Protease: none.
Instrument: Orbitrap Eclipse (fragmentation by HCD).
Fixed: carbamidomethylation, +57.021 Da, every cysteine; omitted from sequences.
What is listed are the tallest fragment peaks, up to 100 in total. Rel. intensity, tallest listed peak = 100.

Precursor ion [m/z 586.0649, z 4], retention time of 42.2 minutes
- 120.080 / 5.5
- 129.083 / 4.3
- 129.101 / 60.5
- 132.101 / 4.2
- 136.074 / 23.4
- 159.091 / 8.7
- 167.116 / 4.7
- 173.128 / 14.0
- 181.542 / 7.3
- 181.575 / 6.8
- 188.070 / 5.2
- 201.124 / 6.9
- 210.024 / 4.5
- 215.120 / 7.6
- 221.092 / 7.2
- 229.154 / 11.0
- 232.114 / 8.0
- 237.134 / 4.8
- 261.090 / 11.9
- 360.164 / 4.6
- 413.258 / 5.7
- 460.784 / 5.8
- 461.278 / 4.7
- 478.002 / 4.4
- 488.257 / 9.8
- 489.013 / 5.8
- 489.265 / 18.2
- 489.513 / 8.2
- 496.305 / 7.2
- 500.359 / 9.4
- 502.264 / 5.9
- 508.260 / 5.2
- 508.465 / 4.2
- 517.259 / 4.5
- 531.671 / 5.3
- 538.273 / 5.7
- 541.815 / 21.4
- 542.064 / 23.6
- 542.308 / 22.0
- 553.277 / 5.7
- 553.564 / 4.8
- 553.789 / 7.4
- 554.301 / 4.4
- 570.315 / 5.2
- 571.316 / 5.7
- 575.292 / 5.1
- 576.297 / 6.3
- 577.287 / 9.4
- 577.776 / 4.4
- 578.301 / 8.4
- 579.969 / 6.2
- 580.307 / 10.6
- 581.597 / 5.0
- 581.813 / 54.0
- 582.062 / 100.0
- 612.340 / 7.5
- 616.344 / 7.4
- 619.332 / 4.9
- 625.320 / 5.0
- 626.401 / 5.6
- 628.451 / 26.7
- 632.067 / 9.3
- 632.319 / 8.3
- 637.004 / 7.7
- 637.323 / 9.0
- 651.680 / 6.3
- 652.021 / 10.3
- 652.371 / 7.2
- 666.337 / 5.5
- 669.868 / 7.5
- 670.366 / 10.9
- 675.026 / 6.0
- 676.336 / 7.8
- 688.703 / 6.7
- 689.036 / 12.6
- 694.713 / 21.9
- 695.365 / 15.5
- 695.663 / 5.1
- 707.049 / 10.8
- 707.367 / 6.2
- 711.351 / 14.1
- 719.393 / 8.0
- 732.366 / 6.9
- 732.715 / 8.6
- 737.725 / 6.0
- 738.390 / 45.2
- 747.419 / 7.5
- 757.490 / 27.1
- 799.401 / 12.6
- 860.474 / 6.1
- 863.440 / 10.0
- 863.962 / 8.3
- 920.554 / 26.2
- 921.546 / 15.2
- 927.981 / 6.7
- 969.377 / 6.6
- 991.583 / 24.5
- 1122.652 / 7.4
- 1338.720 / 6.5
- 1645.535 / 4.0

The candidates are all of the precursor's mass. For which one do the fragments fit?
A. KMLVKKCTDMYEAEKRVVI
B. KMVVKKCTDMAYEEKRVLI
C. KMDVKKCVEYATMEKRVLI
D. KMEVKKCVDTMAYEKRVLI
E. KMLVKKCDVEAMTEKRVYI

Selected: D, KMEVKKCVDTMAYEKRVLI. The number of matched b and y ions is 4 for A, 6 for B, 7 for C, 20 for D and 5 for E.

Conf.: confident, 99%
Ion assignments: y1 = 132.10 | imm. Y = 136.07 | y7++ = 460.78 | b4 = 488.26 | y8++ = 496.31 | y4 = 500.36 | parent-NH3++++ = 581.81 | parent-NH3++++ M+1 = 582.06 | y10++ = 612.34 | b5 = 616.34 | y5 = 628.45 | y11++ = 669.87 | y11++ M+1 = 670.37 | y17+++ = 694.71 | b12++ = 711.35 | y12++ = 719.39 | y18+++ = 738.39 | y6 = 757.49 | y13++ = 799.40 | y14++ = 863.44 | y7 = 920.55 | y8 = 991.58 | y9 = 1122.65 | y11 = 1338.72